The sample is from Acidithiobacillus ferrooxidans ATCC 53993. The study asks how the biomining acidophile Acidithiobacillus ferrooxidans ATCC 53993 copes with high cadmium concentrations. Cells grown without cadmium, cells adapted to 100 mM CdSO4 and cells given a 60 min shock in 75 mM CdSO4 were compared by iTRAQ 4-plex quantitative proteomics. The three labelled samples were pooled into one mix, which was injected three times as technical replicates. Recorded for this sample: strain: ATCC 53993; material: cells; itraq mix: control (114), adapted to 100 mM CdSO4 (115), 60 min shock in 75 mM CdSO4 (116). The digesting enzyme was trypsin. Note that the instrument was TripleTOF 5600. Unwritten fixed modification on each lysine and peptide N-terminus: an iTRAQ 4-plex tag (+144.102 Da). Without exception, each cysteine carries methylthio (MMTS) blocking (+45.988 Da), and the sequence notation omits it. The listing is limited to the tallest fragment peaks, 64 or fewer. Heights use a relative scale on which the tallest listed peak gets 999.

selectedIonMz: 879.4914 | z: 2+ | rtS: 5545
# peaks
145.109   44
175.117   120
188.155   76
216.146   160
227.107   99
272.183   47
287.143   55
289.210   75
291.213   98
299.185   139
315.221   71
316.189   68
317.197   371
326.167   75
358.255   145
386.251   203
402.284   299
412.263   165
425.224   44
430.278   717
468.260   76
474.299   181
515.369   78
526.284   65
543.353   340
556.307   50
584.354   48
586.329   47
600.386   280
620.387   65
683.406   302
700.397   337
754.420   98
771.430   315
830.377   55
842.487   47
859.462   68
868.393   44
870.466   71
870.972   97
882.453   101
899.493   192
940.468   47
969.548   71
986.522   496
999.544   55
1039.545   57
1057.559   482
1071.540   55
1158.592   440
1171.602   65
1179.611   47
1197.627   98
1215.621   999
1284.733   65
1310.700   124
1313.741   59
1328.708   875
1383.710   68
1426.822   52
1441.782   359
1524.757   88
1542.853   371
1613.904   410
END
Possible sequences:
1) ATLLGTASQAPEVVTR 99%
Intensity explained: 76%
Cleavages seen: 12 of 15
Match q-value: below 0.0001
Protein match: Probable inorganic carbon transporter subunit DabA (dabA, B5ERS0)
Protein's organism: Acidithiobacillus ferrooxidans
Fragment ions: 145.11 (whole tag) | 175.12 (y1) | 188.16 (a1) | 216.15 (b1) | 299.19 (b2-18) | 317.20 (b2) | 326.17 (internal-PEV) | 402.28 (a3) | 412.26 (b3-18) | 430.28 (b3) | 474.30 (y4) | 515.37 (a4) | 526.28 (internal-PEVVT) | 543.35 (b4) | 586.33 (y5-17) | 600.39 (b5) | 700.40 (y6) | 754.42 (y7-17) | 771.43 (y7) | 870.97 (p-17^2) | 882.45 (y8-17) | 899.49 (y8) | 969.55 (b9-18) | 986.52 (y9) | 1039.55 (y10-18) | 1057.56 (y10) | 1158.59 (y11) | 1197.63 (y12-18) | 1215.62 (y12) | 1310.70 (y13-18) | 1328.71 (y13) | 1441.78 (y14) | 1542.85 (y15)